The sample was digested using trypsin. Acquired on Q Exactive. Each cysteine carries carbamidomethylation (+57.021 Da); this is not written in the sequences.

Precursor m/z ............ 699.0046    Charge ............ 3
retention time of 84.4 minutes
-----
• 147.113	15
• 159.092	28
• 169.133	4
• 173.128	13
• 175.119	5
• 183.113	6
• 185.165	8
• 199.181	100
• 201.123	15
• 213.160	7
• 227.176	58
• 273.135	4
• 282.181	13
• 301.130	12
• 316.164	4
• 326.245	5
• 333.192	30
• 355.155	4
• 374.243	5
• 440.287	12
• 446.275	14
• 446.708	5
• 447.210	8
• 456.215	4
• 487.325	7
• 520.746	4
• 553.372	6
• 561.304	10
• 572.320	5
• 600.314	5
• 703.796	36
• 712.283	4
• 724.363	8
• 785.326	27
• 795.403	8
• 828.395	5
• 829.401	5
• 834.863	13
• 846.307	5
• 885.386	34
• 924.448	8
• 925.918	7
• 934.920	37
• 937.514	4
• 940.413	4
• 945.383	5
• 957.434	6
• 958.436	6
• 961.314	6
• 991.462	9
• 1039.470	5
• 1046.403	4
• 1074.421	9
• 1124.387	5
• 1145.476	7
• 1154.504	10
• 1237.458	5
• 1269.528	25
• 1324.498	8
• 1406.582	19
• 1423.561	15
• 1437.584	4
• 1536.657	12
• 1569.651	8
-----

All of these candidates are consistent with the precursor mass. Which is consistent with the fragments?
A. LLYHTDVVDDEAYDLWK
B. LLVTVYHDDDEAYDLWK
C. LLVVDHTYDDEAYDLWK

B - LLVTVYHDDDEAYDLWK. The number of matched b and y ions is 12 for A, 20 for B and 14 for C.

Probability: 0.99
Matched peaks: 147.113 [y1], 159.092 [W immonium], 173.128 [VT-CO internal], 183.113 [VT-H2O internal], 185.165 [LV-CO internal], 199.181 [a2], 201.123 [VT internal], 213.160 [LV internal], 227.176 [b2], 273.135 [YH-CO internal], 301.130 [YH internal], 316.164 [y2-NH3], 326.245 [b3], 333.192 [y2], 446.275 [y3], 561.304 [y4], 703.796 [y11^2+], 724.363 [y5], 785.326 [y12^2+], 795.403 [y6], 834.863 [y13^2+], 885.386 [y14^2+], 924.448 [y7], 925.918 [y15-H2O^2+], 934.920 [y15^2+], 991.462 [y16^2+], 1039.470 [y8], 1154.504 [y9], 1269.528 [y10], 1406.582 [y11], 1569.651 [y12]